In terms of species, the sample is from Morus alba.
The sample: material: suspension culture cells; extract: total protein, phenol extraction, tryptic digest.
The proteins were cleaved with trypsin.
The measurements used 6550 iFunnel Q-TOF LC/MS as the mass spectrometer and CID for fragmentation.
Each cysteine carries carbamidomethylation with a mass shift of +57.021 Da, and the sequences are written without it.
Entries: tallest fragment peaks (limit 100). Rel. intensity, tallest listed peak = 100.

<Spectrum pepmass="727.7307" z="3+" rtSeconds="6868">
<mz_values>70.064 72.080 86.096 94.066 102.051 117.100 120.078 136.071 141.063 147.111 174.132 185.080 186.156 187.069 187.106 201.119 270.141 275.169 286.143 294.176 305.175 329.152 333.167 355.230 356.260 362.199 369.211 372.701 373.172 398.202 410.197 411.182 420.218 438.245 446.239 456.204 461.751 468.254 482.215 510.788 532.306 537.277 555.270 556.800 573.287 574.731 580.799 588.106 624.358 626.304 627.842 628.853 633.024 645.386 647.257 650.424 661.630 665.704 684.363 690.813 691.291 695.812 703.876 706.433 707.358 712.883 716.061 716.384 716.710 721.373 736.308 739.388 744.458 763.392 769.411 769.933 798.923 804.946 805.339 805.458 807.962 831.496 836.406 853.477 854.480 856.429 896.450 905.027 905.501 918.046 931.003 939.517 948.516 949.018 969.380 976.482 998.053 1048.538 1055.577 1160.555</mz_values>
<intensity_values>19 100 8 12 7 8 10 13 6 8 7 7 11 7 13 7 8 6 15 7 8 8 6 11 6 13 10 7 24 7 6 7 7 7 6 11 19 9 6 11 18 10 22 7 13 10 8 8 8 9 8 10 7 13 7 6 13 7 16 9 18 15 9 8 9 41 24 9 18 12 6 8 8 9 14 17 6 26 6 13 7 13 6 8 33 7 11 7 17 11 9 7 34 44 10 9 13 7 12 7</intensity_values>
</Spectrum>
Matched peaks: -
Match: no peptide assigned
Observed mass: 2180.170 Da